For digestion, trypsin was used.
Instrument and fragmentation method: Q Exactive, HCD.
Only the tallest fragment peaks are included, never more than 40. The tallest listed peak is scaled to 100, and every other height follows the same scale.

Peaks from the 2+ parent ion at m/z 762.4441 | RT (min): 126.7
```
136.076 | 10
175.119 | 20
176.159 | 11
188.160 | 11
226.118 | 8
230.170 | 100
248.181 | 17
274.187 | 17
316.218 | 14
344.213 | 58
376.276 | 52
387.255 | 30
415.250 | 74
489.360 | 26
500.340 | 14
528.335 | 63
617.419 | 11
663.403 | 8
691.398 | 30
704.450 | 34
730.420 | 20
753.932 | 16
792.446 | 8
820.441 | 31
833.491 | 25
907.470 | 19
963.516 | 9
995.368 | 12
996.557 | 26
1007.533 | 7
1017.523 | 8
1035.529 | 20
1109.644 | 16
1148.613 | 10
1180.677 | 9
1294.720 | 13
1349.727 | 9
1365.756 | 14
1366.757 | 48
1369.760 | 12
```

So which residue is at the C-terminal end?
Lysine, symbol K.

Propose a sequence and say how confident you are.
[+229.1629]-NALYESQLK[+229.1629] (confidence 99%)

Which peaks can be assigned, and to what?
376.276 y1 +K[+229.1629]; 489.360 y2 +L; 617.419 y3 +Q; 704.450 y4 +S; 833.491 y5 +E; 996.557 y6 +Y; 1109.644 y7 +L; 1180.677 y8 +A; 344.213 b1 +[+229.1629]-N; 415.250 b2 +A; 528.335 b3 +L; 691.398 b4 +Y; 820.441 b5 +E; 907.470 b6 +S; 1035.529 b7 +Q; 1148.613 b8 +L; 1017.523 b7-H2O; 316.218 a1; 387.255 a2; 500.340 a3; 663.403 a4; 792.446 a5; 1007.533 a7; 753.932 precursor-NH3 2+; 136.076 immonium Y; 230.170 tag ion

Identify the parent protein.
Transmembrane protein 181 (TMEM181, Q9P2C4), residues 424 to 432.